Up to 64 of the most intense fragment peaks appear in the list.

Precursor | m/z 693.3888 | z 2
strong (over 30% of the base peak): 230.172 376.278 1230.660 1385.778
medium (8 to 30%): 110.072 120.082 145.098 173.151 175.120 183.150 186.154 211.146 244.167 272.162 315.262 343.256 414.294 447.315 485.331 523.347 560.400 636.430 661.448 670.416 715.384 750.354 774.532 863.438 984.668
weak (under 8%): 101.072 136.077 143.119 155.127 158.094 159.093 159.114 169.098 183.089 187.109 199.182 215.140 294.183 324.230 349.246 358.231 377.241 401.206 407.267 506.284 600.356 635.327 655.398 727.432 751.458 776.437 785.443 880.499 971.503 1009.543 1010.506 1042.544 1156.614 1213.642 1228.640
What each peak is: 120.082 is imm. F | 230.172 is cleaved tag | 349.246 is a1 | 376.278 is y1 | 377.241 is b1 | 506.284 is b2 | 523.347 is y2 | 635.327 is b3 | 636.430 is y3 | 750.354 is b4 | 751.458 is y4 | 863.438 is b5 | 880.499 is y5 | 1009.543 is y6 | 1010.506 is b6 | 1385.778 is prec
Shortlist: {"[TMT6plex]-FEEDLFK[TMT6plex]": 0.99}
Theoretical neutral mass: 1384.7644 Da
Cleavages seen: 6 of 6
From protein: Serine--tRNA ligase (serS, Q0KDK9)
Residues: 212-218
Observed mass: 1384.763 Da
Order taken from the database: none

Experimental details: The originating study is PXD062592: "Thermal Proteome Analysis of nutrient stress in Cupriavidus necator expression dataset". The sample under study is from Cupriavidus necator H16. The sample: strain: H16; material: cells. The proteins underwent trypsin digestion. Analysis was carried out on Q Exactive. Note that fragments of known charge are reported as if singly charged.